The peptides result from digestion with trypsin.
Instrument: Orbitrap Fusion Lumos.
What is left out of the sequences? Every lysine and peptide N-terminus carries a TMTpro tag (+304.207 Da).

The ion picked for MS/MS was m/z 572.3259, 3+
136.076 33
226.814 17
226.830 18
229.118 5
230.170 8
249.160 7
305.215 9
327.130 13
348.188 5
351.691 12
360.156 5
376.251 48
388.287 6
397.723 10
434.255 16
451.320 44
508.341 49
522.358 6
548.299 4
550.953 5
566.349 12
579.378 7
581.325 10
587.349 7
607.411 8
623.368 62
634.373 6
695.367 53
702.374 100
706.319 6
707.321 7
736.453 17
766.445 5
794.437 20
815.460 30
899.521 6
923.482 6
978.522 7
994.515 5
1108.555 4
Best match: EFNVEANVGK
Certainty: 99%
Modified residues: only the fixed ones
Molecular formula: C64[13C]14H125N15[15N]4O23
Monoisotopic mass: 1713.9547 Da
Error: +0.7 ppm
Precursor neutral mass: 1713.956 Da
Residues the ladder does not order: none
Peak annotations:
305.215,cleaved tag
434.255,b1
451.320,y1
508.341,y2
581.325,b2
607.411,y3
695.367,b3
766.445,a4
794.437,b4
923.482,b5
994.515,b6
1108.555,b7